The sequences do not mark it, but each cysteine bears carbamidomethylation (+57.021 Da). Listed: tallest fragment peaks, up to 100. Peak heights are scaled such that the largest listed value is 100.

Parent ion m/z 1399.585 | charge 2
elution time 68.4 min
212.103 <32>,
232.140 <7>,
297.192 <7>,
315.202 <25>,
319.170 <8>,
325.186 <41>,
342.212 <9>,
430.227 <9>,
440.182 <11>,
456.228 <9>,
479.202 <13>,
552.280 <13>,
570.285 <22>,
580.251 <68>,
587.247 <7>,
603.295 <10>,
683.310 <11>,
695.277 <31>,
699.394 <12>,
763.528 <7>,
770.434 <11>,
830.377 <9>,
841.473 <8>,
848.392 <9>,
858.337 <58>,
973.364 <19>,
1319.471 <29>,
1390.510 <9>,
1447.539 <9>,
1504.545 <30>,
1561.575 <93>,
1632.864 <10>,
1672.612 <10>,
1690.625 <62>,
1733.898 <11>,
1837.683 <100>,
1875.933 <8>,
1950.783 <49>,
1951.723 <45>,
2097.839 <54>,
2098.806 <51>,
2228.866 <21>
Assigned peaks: 232.140: y2+, 319.170: y3+, 479.202: y4+, 580.251: y5+, 695.277: y6+, 858.337: y7+, 973.364: y8+, 1319.471: y10+, 1390.510: y11+, 1447.539: y12+, 1504.545: y13+, 1561.575: y14+, 1690.625: y15+, 1837.683: y16+, 1950.783: y17+, 2097.839: y18+, 2228.866: y19+, 570.285: b6+, 848.392: b8+, 1672.612: y15-H2O+, 440.182: b5-NH3+, 552.280: b6-H2O+, 683.310: b7-H2O+, 830.377: b8-H2O+, 212.103: internal PN, 325.186: internal PNL, 456.228: internal PNLM, 603.295: internal PNLMF
Ranked matches:
1. TGSPNLMFLFEGGGACWDYDTCSGR (almost certain)
Elemental formula: C120H172N32O40S3 | Matched intensity: 79% | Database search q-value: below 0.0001 | Source protein: Pectinacetylesterase (MXAN_5485, Q1D145) | Species: Myxococcus xanthus | Measured neutral mass: 2797.155 Da

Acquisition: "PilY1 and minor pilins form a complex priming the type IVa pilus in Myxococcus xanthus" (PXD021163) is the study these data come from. organism=Myxococcus xanthus DK 1622. Protein cleavage by trypsin. Data acquired on Q Exactive.